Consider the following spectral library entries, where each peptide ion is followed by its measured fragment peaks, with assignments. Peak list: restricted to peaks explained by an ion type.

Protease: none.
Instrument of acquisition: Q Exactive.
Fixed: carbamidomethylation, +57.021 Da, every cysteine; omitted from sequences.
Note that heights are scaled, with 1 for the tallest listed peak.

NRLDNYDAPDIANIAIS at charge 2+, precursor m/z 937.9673
157.134 ... 0.11 "int IA-CO"
185.129 ... 0.12 "int IA"
186.088 ... 0.05 "int AN"
200.140 ... 0.11 "int NI-CO"
213.087 ... 0.45 "int PD"
219.134 ... 0.04 "y2"
228.134 ... 0.11 "int NI"
271.152 ... 0.04 "b2"
284.124 ... 0.05 "int DAP"
299.171 ... 0.25 "int IAN"
326.171 ... 0.13 "int PDI"
397.209 ... 0.14 "int APDI"
499.262 ... 0.14 "b4"
511.251 ... 0.22 "int PDIAN"
578.754 ... 0.05 "b10-H2O^2"
587.763 ... 0.17 "b10^2"
624.336 ... 0.12 "int PDIANI"
635.296 ... 0.04 "b11-H2O^2"
644.304 ... 0.22 "b11^2"
671.311 ... 0.04 "b12-NH3^2"
679.819 ... 0.25 "b12^2"
736.843 ... 0.06 "b13^2"
776.368 ... 0.14 "b6"
793.389 ... 0.24 "b14^2"
891.397 ... 0.66 "b7"
945.410 ... 0.05 "b8-NH3"
962.433 ... 1.00 "b8"
1174.512 ... 0.71 "b10"
1287.596 ... 0.16 "b11"
1330.637 ... 0.04 "a12"
1358.635 ... 0.27 "b12"
1472.680 ... 0.33 "b13"
Posterior probability: 99%

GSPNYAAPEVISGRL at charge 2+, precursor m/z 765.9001
184.108 ... 0.04 "int PN-CO"
212.103 ... 0.26 "int PN"
227.103 ... 0.04 "int PE"
250.119 ... 0.02 "int NY-CO"
278.114 ... 0.02 "int NY"
326.171 ... 0.04 "int PEV"
345.225 ... 0.02 "y3"
349.151 ... 0.02 "int NYA"
356.157 ... 0.02 "b4"
375.167 ... 0.14 "int PNY"
432.257 ... 0.07 "y4"
435.757 ... 0.02 "y8^2"
439.255 ... 0.02 "int PEVI"
446.204 ... 0.10 "int PNYA"
491.225 ... 0.01 "a5"
517.241 ... 0.07 "int PNYAA"
519.220 ... 0.03 "b5"
545.343 ... 0.05 "y5"
572.246 ... 0.04 "b6-H2O"
590.257 ... 0.03 "b6"
643.285 ... 0.03 "b7-H2O"
644.409 ... 0.08 "y6"
661.294 ... 0.03 "b7"
693.876 ... 0.04 "y13^2"
773.454 ... 0.02 "y7"
853.484 ... 0.04 "y8-NH3"
870.505 ... 1.00 "y8"
941.542 ... 0.46 "y9"
1012.580 ... 0.48 "y10"
1175.644 ... 0.16 "y11"
1289.686 ... 0.10 "y12"
Posterior probability: 99%

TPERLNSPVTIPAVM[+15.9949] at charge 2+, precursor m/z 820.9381
141.102 ... 0.07 "int PA-CO"
157.097 ... 0.03 "int SP-CO"
166.054 ... 0.20 "y1"
169.097 ... 0.27 "int PA"
185.092 ... 0.03 "int SP"
199.108 ... 0.03 "b2"
201.124 ... 0.05 "y2-CH4SO"
265.122 ... 0.37 "y2"
268.166 ... 0.26 "int PAV"
336.159 ... 0.04 "y3"
369.213 ... 0.09 "y4-CH4SO"
433.212 ... 1.00 "y4"
488.764 ... 0.03 "b9-H2O^2"
539.289 ... 0.10 "b10-H2O^2"
546.296 ... 0.06 "y5"
548.294 ... 0.04 "b10^2"
595.830 ... 0.04 "b11-H2O^2"
711.377 ... 0.04 "b6"
798.411 ... 0.07 "b7"
966.539 ... 0.05 "a9"
994.533 ... 0.09 "b9"
1077.572 ... 0.12 "b10-H2O"
1095.582 ... 0.20 "b10"
1180.671 ... 0.68 "a11"
1208.665 ... 0.63 "b11"
1348.758 ... 0.05 "a13"
1376.753 ... 0.09 "b13"
1447.836 ... 0.04 "a14"
1475.827 ... 0.04 "b14"
Posterior probability: 99%

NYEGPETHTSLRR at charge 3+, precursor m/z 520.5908
175.119 ... 0.22 "y1"
227.102 ... 0.05 "int PE"
239.114 ... 0.03 "int TH"
250.119 ... 0.54 "a2"
261.087 ... 0.11 "b2-NH3"
278.113 ... 0.09 "b2"
284.124 ... 0.02 "int EGP"
385.226 ... 0.02 "y6^2"
390.129 ... 0.03 "b3-NH3"
407.156 ... 0.06 "b3"
426.743 ... 0.02 "y7-H2O^2"
435.750 ... 0.24 "y7^2"
500.270 ... 0.04 "y8^2"
514.310 ... 0.02 "y4-NH3"
539.790 ... 0.02 "y9-H2O^2"
540.284 ... 0.06 "y9-NH3^2"
548.797 ... 0.21 "y9^2"
568.304 ... 0.09 "y10-H2O^2"
577.308 ... 1.00 "y10^2"
615.358 ... 0.06 "y5-NH3"
632.383 ... 0.03 "y5"
632.824 ... 0.41 "y11-H2O^2"
641.829 ... 0.79 "y11^2"
723.361 ... 0.11 "y12^2"
752.414 ... 0.04 "y6-NH3"
853.463 ... 0.04 "y7-NH3"
Posterior probability: 99%